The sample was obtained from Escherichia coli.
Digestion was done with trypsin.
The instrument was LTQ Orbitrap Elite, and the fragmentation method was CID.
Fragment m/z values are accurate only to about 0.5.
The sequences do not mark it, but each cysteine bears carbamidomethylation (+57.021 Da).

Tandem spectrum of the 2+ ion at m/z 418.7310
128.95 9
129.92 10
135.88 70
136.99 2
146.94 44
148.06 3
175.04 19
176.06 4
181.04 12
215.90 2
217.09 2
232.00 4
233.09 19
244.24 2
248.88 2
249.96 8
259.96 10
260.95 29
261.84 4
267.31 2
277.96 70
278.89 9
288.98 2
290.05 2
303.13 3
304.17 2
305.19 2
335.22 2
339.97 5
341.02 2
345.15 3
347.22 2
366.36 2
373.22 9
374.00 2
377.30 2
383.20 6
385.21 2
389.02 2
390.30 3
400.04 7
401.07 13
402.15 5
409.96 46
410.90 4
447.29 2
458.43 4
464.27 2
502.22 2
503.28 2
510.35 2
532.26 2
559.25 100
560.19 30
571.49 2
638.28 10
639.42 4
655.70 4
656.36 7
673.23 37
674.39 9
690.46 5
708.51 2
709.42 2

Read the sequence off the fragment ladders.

The precursor, m/z 418.7310 with charge state 2+, has neutral mass 835.447 Da.

y series, C-terminal end first, starting from the mass of water plus a proton (19.018):
y1 146.94: +127.92 = K/Q
y3 373.22: +226.28 = possibly E + P, or L/I + L/I
y4 502.22: +129.00 = E
y5 559.25: +57.03 = G
y6 673.23: +113.98 = N
Gap from the last y ion to MH+: 163.22 = Y

That gives YNGE[226.28](K/Q); these steps do not settle the rest.

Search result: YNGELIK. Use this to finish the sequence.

The gap of 226.28 is LI, calculated 226.168.
The whole peptide comes to 835.444 Da, against 835.447 measured.

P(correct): 0.99
Assigned peaks: y1-H2O 128.95, y1-NH3 129.92, y1 146.94, a2 249.96, b2-H2O 259.96, b2-NH3 260.95, b2 277.96, y3 373.22, precursor-H2O 2+ 409.96, y4 502.22, y5 559.25, y5 iso1 560.19, y6 673.23, y6 iso1 674.39